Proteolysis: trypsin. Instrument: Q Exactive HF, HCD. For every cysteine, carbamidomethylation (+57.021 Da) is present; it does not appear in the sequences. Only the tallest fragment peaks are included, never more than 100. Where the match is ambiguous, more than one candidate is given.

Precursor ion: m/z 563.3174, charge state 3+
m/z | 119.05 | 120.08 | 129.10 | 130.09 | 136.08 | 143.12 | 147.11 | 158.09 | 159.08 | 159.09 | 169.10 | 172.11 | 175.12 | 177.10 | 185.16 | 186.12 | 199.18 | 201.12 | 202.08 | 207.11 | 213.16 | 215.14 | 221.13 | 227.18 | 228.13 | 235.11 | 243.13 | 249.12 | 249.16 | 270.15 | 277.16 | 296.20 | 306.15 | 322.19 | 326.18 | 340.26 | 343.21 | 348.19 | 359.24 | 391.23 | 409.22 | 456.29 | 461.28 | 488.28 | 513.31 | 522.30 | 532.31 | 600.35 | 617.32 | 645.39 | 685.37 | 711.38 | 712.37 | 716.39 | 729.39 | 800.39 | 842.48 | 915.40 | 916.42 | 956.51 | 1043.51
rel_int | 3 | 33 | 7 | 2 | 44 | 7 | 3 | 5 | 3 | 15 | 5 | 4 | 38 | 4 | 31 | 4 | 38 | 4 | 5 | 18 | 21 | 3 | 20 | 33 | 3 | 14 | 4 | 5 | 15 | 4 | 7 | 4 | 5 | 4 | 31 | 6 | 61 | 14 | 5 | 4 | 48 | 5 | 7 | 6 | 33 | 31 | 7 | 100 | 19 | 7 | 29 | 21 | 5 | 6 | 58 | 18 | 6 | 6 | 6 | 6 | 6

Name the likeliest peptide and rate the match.
LLIYAASNLESGIPAR
Assignment confidence: very high

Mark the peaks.
136.08 -> imm. Y, 158.09 -> y1-NH3, 159.08 -> internal-AS, 169.10 -> internal-PA, 172.11 -> y3(2+), 175.12 -> y1, 199.18 -> a2, 202.08 -> internal-SN, 207.11 -> internal-YA-CO, 215.14 -> internal-LE-CO, 227.18 -> b2, 228.13 -> internal-NL, 235.11 -> internal-YA, 243.13 -> internal-LE, 249.16 -> internal-IY-CO, 277.16 -> internal-IY, 306.15 -> internal-YAA, 326.18 -> y3-NH3, 340.26 -> b3, 343.21 -> y3, 348.19 -> internal-IYA, 456.29 -> y4, 461.28 -> internal-LIYA, 513.31 -> y5, 600.35 -> y6, 645.39 -> b6, 711.38 -> y7-H2O, 729.39 -> y7, 842.48 -> y8, 956.51 -> y9

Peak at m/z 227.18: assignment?
m/z 227.18 is labelled b2, which refers to the first 2 residues (LL), charge 1+.

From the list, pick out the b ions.
b2, b3 and b6.

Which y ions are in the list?
y1, y3, y4, y5, y6, y7, y8 and y9.

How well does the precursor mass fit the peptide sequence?
Calculation gives m/z 563.3174, hence an error of -0.1 ppm.